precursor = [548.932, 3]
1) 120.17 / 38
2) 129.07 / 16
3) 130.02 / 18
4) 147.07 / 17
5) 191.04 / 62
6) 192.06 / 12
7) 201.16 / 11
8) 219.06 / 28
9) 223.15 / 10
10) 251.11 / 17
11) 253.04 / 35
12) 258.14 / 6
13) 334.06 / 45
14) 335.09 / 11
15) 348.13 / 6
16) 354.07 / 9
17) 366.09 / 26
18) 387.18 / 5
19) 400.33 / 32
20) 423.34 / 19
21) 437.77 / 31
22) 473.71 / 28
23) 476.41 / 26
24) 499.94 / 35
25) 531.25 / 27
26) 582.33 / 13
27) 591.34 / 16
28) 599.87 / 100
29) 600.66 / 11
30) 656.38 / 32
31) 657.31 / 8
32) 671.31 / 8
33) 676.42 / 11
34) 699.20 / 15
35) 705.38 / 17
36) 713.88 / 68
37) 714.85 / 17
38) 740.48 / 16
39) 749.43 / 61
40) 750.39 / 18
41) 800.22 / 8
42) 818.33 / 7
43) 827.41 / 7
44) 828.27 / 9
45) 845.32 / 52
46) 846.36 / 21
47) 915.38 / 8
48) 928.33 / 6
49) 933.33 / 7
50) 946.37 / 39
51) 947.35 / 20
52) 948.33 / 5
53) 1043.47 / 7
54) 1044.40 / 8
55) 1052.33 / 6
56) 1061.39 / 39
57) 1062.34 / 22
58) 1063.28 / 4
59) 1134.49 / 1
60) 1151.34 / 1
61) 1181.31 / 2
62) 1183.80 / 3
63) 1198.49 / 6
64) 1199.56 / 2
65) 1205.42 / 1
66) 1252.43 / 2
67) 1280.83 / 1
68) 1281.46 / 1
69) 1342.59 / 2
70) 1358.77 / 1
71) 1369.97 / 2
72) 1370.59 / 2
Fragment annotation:
120.17	immonium F
129.07	y_1-H2O
130.02	y_1-NH3
147.07	y_1
191.04	a_2
219.06	b_2
258.14	y_2-H2O
334.06	b_3
387.18	y_3-NH3
400.33	y_10³⁺ or b_7²⁺
423.34	y_7²⁺
437.77	y_11³⁺
473.71	y_8²⁺
476.41	y_12³⁺
499.94	y_13³⁺
531.25	y_9²⁺
599.87	y_10²⁺
656.38	y_11²⁺
671.31	a_6
676.42	b_12-H2O²⁺
699.20	b_6
713.88	y_12²⁺
749.43	y_13²⁺
800.22	b_7
827.41	y_7-H2O
828.27	y_7-NH3
845.32	y_7
846.36	y_7 iso1
928.33	y_8-H2O
946.37	y_8
947.35	y_8 iso1
1043.47	y_9-H2O
1044.40	y_9-NH3
1061.39	y_9
1062.34	y_9 iso1
1198.49	y_10
1199.56	y_10 iso1
Candidates:
* FADLHDTPGRMQEK, probability 99%
Mods: none
Explained intensity: 76%
Precursor neutral mass: 1643.774 Da
Stretches of unproven order: P8-E13

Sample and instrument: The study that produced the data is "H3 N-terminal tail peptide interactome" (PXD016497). Biological source: Xenopus laevis. The sample: material: egg extract; extract: biotinylated H3.3 N-terminal tail peptide pull-down, streptavidin beads. Protease used: trypsin. Instrument used: Orbitrap Fusion. Fragmentation used: HCD. The fragment scans are low resolution (about ±0.5 m/z).